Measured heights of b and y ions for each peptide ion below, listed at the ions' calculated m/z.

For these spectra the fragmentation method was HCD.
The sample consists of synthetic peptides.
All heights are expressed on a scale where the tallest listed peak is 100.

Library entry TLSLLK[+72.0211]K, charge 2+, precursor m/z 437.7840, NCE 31
[660.429 100] (y5)
[215.139 31] (b2)
[347.229 29] (y2)
[460.313 21] (y3)
[573.397 15] (y4)
[147.113 10] (y1)
[773.513 6] (y6)
[302.171 5] (b3)
[387.260 2] (y6^2+)
[415.255 1] (b4)
[287.202 1] (y4^2+)
[528.339 1] (b5)
[330.718 1] (y5^2+)

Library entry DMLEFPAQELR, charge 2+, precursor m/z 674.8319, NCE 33
[713.394 100] (y6)
[247.075 56] (b2)
[860.462 54] (y7)
[989.505 39] (y8)
[175.119 18] (y1)
[360.159 17] (b3)
[1102.589 16] (y9)
[288.203 12] (y2)
[357.201 11] (y6^2+)
[616.341 8] (y5)
[489.201 8] (b4)
[430.735 6] (y7^2+)
[545.304 3] (y4)
[417.246 2] (y3)

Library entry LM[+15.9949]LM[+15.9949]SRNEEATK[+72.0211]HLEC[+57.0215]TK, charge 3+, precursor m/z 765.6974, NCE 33
[147.113 100] (y1)
[1136.507 59] (b9)
[1024.466 54] (b16^2+)
[644.814 47] (y10^2+)
[248.160 30] (y2)
[878.422 21] (b7)
[1508.708 13] (b12)

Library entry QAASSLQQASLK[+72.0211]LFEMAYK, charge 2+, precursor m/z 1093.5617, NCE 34
[200.103 100] (b2)
[512.254 92] (y4)
[310.176 91] (y2)
[788.365 88] (y6)
[901.449 85] (y7)
[271.140 81] (b3)
[381.213 67] (y3)
[1101.565 67] (y8)
[1301.681 66] (y10)
[641.296 65] (y5)
[1372.718 59] (y11)
[147.113 42] (y1)
[136.074 31] (Imm-Y)
[1500.777 27] (y12)
[1214.649 25] (y9)
[1085.559 20] (b11)
[1628.835 19] (y13)
[686.347 18] (b7)
[558.288 17] (b6)
[358.172 16] (b4)
[445.204 15] (b5)
[903.459 10] (b16^2+)
[1741.919 5] (y14)
[1828.951 5] (y15)
[1915.983 4] (y16)
[814.405 4] (b8)